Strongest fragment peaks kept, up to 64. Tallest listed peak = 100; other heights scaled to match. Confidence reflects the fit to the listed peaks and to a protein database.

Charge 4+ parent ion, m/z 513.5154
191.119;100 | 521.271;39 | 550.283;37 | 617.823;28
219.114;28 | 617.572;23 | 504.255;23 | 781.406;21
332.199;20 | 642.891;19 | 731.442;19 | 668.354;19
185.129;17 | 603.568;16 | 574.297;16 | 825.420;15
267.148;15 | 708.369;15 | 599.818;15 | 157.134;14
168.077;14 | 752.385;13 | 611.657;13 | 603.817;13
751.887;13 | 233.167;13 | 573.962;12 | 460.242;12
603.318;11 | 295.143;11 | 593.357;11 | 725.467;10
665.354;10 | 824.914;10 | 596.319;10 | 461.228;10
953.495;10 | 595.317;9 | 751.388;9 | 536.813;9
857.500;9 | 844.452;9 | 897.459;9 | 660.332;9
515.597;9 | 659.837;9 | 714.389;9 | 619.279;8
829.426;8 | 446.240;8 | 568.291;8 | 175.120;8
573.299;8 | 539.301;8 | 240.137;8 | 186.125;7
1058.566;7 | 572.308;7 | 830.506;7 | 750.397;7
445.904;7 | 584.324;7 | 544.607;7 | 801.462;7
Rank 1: unassigned

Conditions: The specimen is from Sus scrofa. Experimental condition: material: vocal fold; treatment: decellularized. Digestion was done with trypsin. Run on Orbitrap Fusion.